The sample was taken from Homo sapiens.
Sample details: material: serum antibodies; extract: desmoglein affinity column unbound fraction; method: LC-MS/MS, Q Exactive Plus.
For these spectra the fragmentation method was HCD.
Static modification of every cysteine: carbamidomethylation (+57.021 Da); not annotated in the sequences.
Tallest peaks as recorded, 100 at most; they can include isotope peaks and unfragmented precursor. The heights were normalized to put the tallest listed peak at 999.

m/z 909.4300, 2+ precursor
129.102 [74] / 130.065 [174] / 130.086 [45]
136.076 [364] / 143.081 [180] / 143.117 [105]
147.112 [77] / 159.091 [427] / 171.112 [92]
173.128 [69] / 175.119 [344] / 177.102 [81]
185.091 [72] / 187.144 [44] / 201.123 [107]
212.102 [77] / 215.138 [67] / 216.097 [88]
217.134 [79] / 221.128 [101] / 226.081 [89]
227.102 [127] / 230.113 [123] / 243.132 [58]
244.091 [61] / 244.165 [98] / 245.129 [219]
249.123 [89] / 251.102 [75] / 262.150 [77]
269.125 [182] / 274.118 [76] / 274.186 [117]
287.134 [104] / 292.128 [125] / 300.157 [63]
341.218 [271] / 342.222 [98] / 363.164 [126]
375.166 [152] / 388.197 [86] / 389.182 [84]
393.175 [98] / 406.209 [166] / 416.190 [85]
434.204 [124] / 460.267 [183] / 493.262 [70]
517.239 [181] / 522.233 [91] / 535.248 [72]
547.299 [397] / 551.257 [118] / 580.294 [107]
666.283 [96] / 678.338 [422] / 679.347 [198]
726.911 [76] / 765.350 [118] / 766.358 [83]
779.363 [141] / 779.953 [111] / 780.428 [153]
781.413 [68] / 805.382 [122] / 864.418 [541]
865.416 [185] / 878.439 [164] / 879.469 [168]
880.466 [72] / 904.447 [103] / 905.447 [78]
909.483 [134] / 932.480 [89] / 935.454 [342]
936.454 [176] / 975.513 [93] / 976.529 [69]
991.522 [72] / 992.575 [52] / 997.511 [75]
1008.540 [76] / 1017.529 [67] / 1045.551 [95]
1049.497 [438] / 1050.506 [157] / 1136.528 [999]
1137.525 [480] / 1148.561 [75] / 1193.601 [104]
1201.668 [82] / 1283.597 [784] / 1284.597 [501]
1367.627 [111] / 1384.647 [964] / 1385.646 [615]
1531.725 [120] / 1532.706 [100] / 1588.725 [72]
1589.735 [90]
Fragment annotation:
y1 +R: 175.119
y2 +V: 274.186
y3 +W: 460.267
y4 +S: 547.299
y5 +M: 678.338
y6 +W: 864.418
y7 +A: 935.454
y8 +N: 1049.497
y9 +S: 1136.528
y10 +F: 1283.597
y11 +T: 1384.647
y12 +F: 1531.725
y13 +G: 1588.725
b2 +AA: 143.081
b3 +S: 230.113
b4 +G: 287.134
b5 +F: 434.204
b6 +T: 535.248
y11-NH3: 1367.627
b3-H2O: 212.102
b4-H2O: 269.125
b5-H2O: 416.190
b6-H2O: 517.239
a5: 406.209
int(ASG): 216.097
int(FT-CO): 221.128
int(FT): 249.123
int(SW): 274.118
int(SGF): 292.128
int(ASGF): 363.164
int(SGFT): 393.175
W immonium: 159.091
y5 iso1: 679.347
y6 iso1: 865.416
y7 iso1: 936.454
y8 iso1: 1050.506
y9 iso1: 1137.525
y10 iso1: 1284.597
y11 iso1: 1385.646
y13 iso1: 1589.735
Match: AASGFTFSNAWMSWVR
Estimated confidence: fairly confident
Molecular formula: C84H116N22O22S | Calculated mass: 1816.8355 Da | Precursor mass error: +5.5 ppm | Explained intensity: 63% | From protein: Immunoglobulin heavy variable 3-15 (IGHV3-15, A0A0B4J1V0) | Protein positions: 42-57 | Protein's organism: Homo sapiens | Precursor neutral mass: 1816.845 Da